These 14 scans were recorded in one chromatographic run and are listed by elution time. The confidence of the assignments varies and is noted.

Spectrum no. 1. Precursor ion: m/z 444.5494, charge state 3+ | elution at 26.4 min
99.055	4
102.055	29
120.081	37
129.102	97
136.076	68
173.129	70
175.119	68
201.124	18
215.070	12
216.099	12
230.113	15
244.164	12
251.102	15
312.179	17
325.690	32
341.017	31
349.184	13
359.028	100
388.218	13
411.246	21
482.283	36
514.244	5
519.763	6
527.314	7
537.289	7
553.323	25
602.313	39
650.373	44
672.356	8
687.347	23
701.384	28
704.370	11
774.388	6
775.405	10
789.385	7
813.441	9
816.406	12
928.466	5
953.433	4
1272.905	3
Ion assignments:
175.119,y(1) +R
312.179,y(2) +H
411.246,y(3) +V
482.283,y(4) +A
553.323,y(5) +A
650.373,y(6) +P
325.690,y(6)^2
813.441,y(7) +Y
928.466,y(8) +D
519.763,y(9)-18^2
136.076,Y immonium
Call: SSTQDYPAAVHR (99%)

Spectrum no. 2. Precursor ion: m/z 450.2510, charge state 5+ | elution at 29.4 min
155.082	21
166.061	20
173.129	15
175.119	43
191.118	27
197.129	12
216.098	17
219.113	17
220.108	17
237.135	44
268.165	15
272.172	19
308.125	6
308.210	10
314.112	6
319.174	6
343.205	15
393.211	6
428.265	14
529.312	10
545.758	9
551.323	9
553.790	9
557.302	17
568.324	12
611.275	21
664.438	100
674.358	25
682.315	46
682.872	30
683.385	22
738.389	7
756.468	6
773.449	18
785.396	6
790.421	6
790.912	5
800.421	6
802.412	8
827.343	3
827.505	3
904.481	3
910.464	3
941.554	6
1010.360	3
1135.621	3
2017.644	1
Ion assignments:
756.468,y(7)
827.505,y(8) +A
941.554,y(9) +N
1135.621,y(11) +GH
568.324,y(11)^2
682.872,y(13)^2 +TQ
790.421,y(15)^2 +SQ
155.082,b(2) +GP
268.165,b(3) +L
674.358,y(13)-17^2
738.389,y(14)-17^2
551.323,b(6)-18
Call: GPLLSTVSQTQGHNAAQKGPKK (90%)

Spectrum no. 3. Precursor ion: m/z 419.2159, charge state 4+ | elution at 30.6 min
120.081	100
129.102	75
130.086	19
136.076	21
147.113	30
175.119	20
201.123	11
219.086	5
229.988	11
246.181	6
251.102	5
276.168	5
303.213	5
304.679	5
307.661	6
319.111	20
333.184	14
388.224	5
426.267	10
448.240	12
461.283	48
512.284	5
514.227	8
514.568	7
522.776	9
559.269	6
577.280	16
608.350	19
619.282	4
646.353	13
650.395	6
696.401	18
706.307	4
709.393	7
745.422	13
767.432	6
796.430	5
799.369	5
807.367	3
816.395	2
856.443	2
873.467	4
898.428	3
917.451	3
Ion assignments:
147.113,y(1) +K
303.213,y(2) +R
461.283,y(4) +GT
608.350,y(5) +F
304.679,y(5)^2
709.393,y(6) +T
796.430,y(7) +S
129.102,y(1)-18
130.086,y(1)-17
120.081,F immonium
Call: MKARDEFSTFGTRK (90%)

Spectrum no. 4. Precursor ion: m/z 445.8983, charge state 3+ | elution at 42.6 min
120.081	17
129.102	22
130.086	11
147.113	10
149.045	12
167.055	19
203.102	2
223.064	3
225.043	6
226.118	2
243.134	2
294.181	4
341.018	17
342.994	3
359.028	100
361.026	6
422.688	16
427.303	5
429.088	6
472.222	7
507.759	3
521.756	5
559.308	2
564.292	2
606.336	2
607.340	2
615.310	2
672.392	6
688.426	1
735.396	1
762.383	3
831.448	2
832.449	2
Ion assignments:
147.113,y(1) +K
294.181,y(2) +F
607.340,y(5) +DVV
422.688,b(6)^2
472.222,b(7)^2 +V
521.756,b(8)^2 +V
129.102,y(1)-18
130.086,y(1)-17
120.081,F immonium
Call: RRWDDDVVFK (99%)

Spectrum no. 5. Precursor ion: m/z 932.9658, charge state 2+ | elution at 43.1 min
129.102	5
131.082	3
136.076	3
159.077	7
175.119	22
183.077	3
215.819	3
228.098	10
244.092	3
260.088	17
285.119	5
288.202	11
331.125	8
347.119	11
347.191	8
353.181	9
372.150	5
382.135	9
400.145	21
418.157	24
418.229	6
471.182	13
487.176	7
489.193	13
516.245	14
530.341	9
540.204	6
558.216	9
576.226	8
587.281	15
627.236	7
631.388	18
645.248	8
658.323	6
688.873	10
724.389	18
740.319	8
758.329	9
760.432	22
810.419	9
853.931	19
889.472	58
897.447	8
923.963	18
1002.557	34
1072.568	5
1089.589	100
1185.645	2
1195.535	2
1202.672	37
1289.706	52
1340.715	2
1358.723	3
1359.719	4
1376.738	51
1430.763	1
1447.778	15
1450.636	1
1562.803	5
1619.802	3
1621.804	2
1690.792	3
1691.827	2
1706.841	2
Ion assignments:
175.119,y(1) +R
288.202,y(2) +L
530.341,y(4) +NK
631.388,y(5) +T
760.432,y(6) +E
889.472,y(7) +E
1002.557,y(8) +I
1089.589,y(9) +S
1202.672,y(10) +L
1289.706,y(11) +S
1376.738,y(12) +S
688.873,y(12)^2
1447.778,y(13) +A
724.389,y(13)^2
1562.803,y(14) +D
810.419,y(15)^2 +G
1706.841,y(16) +S
853.931,y(16)^2
897.447,y(17)^2 +S
159.077,b(2) +AS
418.157,b(5) +SGD
489.193,b(6) +A
576.226,b(7) +S
1072.568,y(9)-17
1185.645,y(10)-17
1358.723,y(12)-18
1359.719,y(12)-17
228.098,b(3)-18
285.119,b(4)-18
400.145,b(5)-18
471.182,b(6)-18
558.216,b(7)-18
645.248,b(8)-18
758.329,b(9)-18
131.082,a(2)
923.963,p-18^2
244.092,GDA internal
260.088,SGD internal
331.125,SGDA internal
347.119,SSGD internal
Call: ASSGDASSLSIEETNKLR (99%)

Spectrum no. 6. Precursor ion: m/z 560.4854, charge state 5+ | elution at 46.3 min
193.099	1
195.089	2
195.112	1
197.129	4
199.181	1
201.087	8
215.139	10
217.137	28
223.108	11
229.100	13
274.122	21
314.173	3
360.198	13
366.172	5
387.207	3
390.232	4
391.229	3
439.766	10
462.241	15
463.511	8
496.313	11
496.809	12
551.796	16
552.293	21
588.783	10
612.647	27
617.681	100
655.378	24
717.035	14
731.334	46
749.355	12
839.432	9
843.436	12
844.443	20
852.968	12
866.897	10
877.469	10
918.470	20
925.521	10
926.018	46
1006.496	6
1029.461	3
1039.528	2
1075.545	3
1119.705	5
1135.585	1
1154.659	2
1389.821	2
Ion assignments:
749.355,y(7)
1006.496,y(9) +EK
839.432,y(15)^2
918.470,y(17)^2 +SA
612.647,y(17)^3
1039.528,y(19)^2 +EI
717.035,y(20)^3 +A
Call: TGSYGALAEISASKEAQKEKDTAGVMR (90%)

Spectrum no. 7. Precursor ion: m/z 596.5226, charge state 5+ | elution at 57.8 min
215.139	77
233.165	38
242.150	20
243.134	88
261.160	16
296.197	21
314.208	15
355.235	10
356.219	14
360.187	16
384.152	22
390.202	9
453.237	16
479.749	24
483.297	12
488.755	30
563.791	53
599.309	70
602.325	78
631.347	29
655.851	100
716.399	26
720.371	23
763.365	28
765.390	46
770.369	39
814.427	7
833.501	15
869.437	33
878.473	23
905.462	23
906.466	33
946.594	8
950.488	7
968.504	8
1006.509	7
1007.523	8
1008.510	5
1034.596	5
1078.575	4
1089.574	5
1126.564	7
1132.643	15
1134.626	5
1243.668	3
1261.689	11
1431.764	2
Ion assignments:
833.501,y(7)
946.594,y(8) +I
1132.643,y(10) +GE
1261.689,y(11) +E
631.347,y(11)^2
716.399,y(13)^2 +AV
360.187,b(6)^2
905.462,b(8) +VS
453.237,b(8)^2
488.755,b(9)^2 +A
1089.574,b(10) +L
1243.668,y(11)-18
479.749,b(9)-18^2
765.390,b(14)-18^2
1008.510,b(19)-17^2
Call: HVMTLHVSALTQTQAVEGEIDLAKMKK (90%)

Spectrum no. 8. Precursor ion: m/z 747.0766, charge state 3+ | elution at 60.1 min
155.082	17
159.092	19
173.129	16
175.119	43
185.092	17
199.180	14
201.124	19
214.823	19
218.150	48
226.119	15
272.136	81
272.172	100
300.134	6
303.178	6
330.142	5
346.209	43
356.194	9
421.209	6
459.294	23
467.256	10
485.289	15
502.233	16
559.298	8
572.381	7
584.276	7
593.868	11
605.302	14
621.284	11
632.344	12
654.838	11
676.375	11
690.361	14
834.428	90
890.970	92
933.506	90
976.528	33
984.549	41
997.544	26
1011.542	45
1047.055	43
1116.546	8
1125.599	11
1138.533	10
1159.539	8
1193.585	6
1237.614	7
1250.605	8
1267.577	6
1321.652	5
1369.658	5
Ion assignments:
218.150,y(2) +AK
346.209,y(4) +GA
459.294,y(5) +I
572.381,y(6) +I
593.868,y(11)^2
984.549,y(20)^2
272.136,b(2) +RD
584.276,b(6)
605.302,b(12)^2
654.838,b(13)^2 +V
834.428,b(16)^2 +PYV
890.970,b(17)^2 +I
1011.542,b(20)^2 +IGA
1047.055,b(21)^2 +A
201.124,y(2)-17
155.082,PG internal
185.092,PS internal
Call: RDPGSAPSLGDRVPYVIIGAAK (90%)

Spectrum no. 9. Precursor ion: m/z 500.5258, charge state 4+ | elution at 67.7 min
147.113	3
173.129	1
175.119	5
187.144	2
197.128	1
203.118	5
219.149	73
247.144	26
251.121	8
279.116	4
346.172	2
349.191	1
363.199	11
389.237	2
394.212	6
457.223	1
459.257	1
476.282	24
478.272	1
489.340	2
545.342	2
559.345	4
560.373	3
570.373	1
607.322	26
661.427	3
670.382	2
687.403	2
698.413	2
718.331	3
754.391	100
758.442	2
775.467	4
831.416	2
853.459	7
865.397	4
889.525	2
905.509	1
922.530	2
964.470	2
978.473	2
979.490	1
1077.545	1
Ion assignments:
147.113,y(1) +K
489.340,y(4) +TLK
560.373,y(5) +A
661.427,y(6) +T
775.467,y(7) +N
922.530,y(8) +F
247.144,b(2) +VF
964.470,b(8)
1077.545,b(9) +I
758.442,y(7)-17
905.509,y(8)-17
219.149,a(2)
457.223,GVHY internal
Call: VFGVHYFNIFNTATLKK (99%)

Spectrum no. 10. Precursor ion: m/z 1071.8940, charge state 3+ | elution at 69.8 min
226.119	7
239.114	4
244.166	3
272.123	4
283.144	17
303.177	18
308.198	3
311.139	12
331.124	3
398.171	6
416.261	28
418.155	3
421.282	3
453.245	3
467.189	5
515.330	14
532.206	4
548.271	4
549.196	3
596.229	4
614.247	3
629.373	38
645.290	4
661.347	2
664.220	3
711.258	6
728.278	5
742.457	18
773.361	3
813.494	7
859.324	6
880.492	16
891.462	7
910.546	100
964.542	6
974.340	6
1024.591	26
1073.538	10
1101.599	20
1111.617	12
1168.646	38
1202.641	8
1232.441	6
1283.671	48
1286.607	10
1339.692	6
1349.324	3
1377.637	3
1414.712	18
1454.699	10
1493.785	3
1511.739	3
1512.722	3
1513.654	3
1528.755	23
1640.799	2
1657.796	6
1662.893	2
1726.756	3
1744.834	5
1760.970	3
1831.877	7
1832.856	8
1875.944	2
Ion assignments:
548.271,y(5)
891.462,y(8) +PFV
1101.599,y(10) +PL
1202.641,y(11) +T
1339.692,y(12) +H
1662.893,y(15) +PLL
880.492,y(16)^2 +P
964.542,y(18)^2 +PA
272.123,b(3) +AAE
532.206,b(5) +ME
645.290,b(6) +L
773.361,b(7) +Q
1286.607,b(11)
1454.699,b(13) +PA
661.347,y(12)-18^2
1744.834,b(16)-17
Call: AAEMELQKQQEPAPPLLHTPLPFVSENAK (90%)
Probably mixed in: YFSSENMDGSNPALNVLQR/2 at m/z 1071.50, with y(2) 303.177, b(2) 311.139, b(3) 398.171, y(3) 416.261, y(4) 515.330, b(5) 614.247, y(5) 629.373, y(6) 742.457, y(7) 813.494, y(8) 910.546, y(9) 1024.591, y(10) 1111.617, y(11) 1168.646, y(12) 1283.671, y(13) 1414.712, y(14) 1528.755, y(15) 1657.796

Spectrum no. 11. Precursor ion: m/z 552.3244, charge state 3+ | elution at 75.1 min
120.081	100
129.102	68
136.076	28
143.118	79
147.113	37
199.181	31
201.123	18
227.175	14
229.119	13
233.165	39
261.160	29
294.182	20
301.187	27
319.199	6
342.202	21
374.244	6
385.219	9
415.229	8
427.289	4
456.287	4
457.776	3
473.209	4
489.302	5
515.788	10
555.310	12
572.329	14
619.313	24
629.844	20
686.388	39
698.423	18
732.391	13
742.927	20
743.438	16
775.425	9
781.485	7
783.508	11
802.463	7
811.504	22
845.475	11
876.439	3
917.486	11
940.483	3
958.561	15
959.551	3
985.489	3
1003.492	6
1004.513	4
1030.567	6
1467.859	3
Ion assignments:
147.113,y(1) +K
301.187,y(3) +PG
415.229,y(4) +N
802.463,y(7) +KMK
917.486,y(8) +D
1030.567,y(9) +L
515.788,y(9)^2
572.329,y(10)^2 +L
629.844,y(11)^2 +D
686.388,y(12)^2 +L
742.927,y(13)^2 +I
129.102,y(1)-18
143.118,a(2)
342.202,ILD internal
Call: GLILDLLDKMKNPGK (99%)

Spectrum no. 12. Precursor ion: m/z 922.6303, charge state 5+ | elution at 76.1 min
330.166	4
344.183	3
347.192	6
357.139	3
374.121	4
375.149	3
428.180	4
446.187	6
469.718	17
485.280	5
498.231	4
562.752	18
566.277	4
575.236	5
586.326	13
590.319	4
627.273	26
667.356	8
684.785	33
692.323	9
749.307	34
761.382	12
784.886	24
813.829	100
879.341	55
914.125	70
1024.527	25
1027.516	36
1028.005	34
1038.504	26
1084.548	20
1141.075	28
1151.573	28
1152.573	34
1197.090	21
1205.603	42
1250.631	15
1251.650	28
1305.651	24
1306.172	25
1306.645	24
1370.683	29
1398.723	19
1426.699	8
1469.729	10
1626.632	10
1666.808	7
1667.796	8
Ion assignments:
784.886,y(14)^2
1027.516,y(18)^2
1141.075,y(20)^2 +NL
1205.603,y(21)^2 +E
1305.651,y(23)^2 +SI
1426.699,y(25)^2 +IE
469.718,b(8)^2
498.231,b(9)^2 +G
562.752,b(10)^2 +E
627.273,b(11)^2 +E
684.785,b(12)^2 +D
749.307,b(13)^2 +E
1626.632,b(14) +E
813.829,b(14)^2
879.341,b(15)^2 +M
1197.090,y(21)-17^2
330.166,IES internal
374.121,EED internal
Call: HVERATEDGEEDEEMIESIENLEDLKGHSVREWVSMAGPR (90%)
Probably mixed in: STGEAFVQFASQEIAEK/2 at m/z 921.45, with y(3) 347.192, b(4) 375.149, b(5) 446.187, b(7) 692.323

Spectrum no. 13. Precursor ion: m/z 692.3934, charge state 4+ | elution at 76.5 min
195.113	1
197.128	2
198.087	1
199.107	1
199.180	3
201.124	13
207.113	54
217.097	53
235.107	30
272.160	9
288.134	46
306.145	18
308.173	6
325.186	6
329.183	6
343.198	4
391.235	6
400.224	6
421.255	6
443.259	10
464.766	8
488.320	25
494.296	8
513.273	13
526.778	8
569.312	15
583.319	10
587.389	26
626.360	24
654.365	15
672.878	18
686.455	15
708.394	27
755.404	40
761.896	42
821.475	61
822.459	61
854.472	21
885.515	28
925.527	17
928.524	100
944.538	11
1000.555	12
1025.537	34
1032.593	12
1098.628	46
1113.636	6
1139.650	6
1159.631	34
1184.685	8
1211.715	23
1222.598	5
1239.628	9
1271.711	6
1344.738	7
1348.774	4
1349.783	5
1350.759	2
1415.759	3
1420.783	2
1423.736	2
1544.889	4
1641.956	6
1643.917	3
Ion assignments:
494.296,y(4)
928.524,y(8)
464.766,y(8)^2
1098.628,y(10) +GI
1211.715,y(11) +L
1348.774,y(12) +H
1544.889,y(14) +PV
1641.956,y(15) +P
821.475,y(15)^2
925.527,y(17)^2 +HA
235.107,b(2) +FS
306.145,b(3) +A
217.097,b(2)-18
288.134,b(3)-18
854.472,b(17)-18^2
207.113,a(2)
195.113,PP internal
197.128,PV internal
201.124,SL internal
272.160,SAL internal
308.173,VHA internal
329.183,SQL internal
343.198,SALA internal
421.255,LVHA internal
1349.783,y(12) 13C
Call: FSALASQLVHAPPVHLGIPSLHSFIK (90%)

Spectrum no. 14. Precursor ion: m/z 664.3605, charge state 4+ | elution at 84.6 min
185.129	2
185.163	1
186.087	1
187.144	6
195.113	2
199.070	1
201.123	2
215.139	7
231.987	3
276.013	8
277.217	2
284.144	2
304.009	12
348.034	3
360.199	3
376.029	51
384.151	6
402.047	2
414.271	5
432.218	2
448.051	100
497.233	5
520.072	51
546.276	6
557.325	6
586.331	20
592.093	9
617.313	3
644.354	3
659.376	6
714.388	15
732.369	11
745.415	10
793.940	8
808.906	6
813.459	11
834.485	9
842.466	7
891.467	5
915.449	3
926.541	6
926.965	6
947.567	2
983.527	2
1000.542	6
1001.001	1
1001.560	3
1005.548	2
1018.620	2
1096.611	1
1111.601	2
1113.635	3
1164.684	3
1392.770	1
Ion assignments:
414.271,y(4)
1164.684,y(13)
1392.770,y(15) +PM
745.415,y(16)^2 +P
793.940,y(17)^2 +P
842.466,y(18)^2 +P
Call: AAPWTSFLPPPPPMPGSGLGPGKPGLK (60%) / other (40%)

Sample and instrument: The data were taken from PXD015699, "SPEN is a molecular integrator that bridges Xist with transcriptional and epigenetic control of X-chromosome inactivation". The sample was taken from Mus musculus. Sample details: material: nuclear extract; extract: GFP-trap immunoprecipitate. Cleavage enzyme: trypsin. Recorded with HCD fragmentation (instrument: Q Exactive HF-X).